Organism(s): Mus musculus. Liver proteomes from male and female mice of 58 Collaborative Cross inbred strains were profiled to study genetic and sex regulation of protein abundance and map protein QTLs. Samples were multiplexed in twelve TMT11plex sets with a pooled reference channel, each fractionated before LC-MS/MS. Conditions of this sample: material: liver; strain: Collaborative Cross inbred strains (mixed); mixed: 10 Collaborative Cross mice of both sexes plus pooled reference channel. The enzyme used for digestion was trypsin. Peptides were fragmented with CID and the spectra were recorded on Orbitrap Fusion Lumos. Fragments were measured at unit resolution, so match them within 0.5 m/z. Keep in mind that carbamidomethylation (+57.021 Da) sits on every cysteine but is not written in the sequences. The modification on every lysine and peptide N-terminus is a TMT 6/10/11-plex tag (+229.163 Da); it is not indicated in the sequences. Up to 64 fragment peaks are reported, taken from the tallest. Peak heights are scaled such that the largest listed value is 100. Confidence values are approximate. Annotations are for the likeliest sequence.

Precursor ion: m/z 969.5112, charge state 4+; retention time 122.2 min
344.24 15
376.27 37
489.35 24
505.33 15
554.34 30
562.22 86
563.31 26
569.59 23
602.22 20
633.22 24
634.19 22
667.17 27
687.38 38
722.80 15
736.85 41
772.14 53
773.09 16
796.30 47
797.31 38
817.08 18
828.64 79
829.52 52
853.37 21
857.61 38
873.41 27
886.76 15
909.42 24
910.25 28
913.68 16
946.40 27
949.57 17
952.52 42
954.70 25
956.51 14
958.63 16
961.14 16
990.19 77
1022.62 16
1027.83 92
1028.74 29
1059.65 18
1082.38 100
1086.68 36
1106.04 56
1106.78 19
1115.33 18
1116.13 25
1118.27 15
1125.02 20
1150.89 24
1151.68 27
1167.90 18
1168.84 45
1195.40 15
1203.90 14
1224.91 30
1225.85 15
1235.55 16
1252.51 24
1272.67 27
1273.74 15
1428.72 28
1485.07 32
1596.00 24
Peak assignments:
y1	376.27
y2	505.33
y3	562.22
y3 isotope	563.31
b7++ or y8++	569.59
y4	633.22
y10++	722.80
b10++	736.85
b11++	772.14
y5	796.30
b12++	828.64
y6	909.42
b5-H2O	949.57
y7	1022.62
y17++	1082.38
b18-H2O++	1106.04
b18++	1115.33
b19++	1150.89
y28++	1596.00
Top candidate: KPVIAAVNGYALGGGCELAMM[Oxidation]CDIIYAGEK
P(correct): 55%
Also possible: KPVIAAVNGYALGGGCELAM[Oxidation]MCDIIYAGEK 40%
Positional isomers that this scan does not fully resolve.
Source protein: Enoyl-CoA hydratase, mitochondrial (Echs1, Q8BH95)
Organism: Mus musculus
Observed mass: 3874.016 Da